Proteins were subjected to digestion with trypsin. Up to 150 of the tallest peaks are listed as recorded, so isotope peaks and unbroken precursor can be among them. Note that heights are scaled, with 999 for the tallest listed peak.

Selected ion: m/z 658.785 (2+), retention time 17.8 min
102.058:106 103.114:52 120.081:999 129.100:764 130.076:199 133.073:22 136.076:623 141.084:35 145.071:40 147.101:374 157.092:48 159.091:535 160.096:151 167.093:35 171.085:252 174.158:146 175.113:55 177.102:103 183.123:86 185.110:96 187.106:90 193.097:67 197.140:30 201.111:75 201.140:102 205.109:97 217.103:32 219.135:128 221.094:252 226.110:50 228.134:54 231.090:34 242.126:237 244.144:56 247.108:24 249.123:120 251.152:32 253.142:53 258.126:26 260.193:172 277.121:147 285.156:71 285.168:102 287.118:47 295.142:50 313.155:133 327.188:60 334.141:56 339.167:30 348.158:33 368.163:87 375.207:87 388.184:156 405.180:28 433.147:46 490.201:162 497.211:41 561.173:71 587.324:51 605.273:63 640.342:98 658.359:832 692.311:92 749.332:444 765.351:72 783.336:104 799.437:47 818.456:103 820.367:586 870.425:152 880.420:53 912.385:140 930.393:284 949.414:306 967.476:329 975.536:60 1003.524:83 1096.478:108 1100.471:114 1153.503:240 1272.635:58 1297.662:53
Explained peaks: 120.081: imm(F) | 136.076: imm(Y) | 193.097: a2+ | 221.094: b2+ | 260.193: y2+ | 334.141: internal GFE | 348.158: internal FEA | 368.163: b3+ | 405.180: internal GFEA | 497.211: b4+ | 605.273: y5+ | 692.311: y6+ | 749.332: y7+ | 820.367: y8+ | 949.414: y9+ | 1096.478: y10+ | 1153.503: y11+
Top hit: YGFEAGSDDDIK
Reliability: 99%
Modifications: none
Molecular formula: C57H81N13O23
Monoisotopic mass: 1315.5568 Da
Explained intensity: 34%
Backbone bonds with an ion: 8 of 11
Observed mass: 1315.555 Da
Order taken from the database: I11-K12